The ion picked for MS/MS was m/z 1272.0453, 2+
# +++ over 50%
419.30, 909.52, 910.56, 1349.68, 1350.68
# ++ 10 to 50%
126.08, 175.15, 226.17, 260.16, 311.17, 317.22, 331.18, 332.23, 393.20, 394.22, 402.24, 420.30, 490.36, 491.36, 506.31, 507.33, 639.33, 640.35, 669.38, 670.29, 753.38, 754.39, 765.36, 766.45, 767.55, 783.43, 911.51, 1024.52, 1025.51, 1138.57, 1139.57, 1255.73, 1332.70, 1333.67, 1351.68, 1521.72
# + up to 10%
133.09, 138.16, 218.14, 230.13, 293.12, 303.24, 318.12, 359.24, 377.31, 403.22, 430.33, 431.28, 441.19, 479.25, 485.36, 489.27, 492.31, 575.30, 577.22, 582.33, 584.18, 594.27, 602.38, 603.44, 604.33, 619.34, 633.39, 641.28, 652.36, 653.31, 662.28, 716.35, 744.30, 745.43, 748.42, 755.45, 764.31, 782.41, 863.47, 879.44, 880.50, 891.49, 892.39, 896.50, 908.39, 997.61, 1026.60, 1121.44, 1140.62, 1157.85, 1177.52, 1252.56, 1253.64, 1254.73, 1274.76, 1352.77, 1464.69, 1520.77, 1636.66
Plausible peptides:
  VC[Carbamidomethyl]GLC[Carbamidomethyl]GNFDGNPNNDGVNGYPFR - 0.99
Elemental formula: C107H155N33O36S2; Monoisotopic mass: 2542.0754 Da; Precursor mass error: +0.3 ppm; Matched intensity: 36%; Backbone bonds with an ion: 15 of 22; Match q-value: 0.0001; Source protein: VWFD domain-containing protein (A0A913YHY7); Protein's organism: Exaiptasia diaphana; Order not shown by the fragments: V1-C2, C5-F8, G10-N11, G16-V17, P21-F22
Fragment annotation:
419.30 → y(3)
1349.68 → y(12)
909.52 → y(8)
753.38 → y(6)
402.24 → a(4) or y(3)-NH3
317.22 → b(3)
420.30 → y(3) 13C
639.33 → y(5)
175.15 → y(1)
1024.52 → y(9)
260.16 → b(2)
1138.57 → y(10)
1332.70 → y(12)-NH3
582.33 → y(4)
430.33 → b(4)
892.39 → y(8)-NH3 or y(16)++
744.30 → b(7)-NH3
908.39 → b(8)
1520.77 → y(14)
1252.56 → y(11)
1177.52 → b(11)-NH3
1253.64 → y(11) 13C
619.34 → a(6)

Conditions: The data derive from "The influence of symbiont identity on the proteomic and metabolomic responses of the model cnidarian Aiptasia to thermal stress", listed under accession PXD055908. Taxonomy: Exaiptasia diaphana. Sample details: material: host tissue fraction (symbionts removed). The digestion used trypsin. The measurements used Orbitrap Fusion Lumos as the mass spectrometer and HCD for fragmentation. Fragment m/z values are accurate only to about 0.5.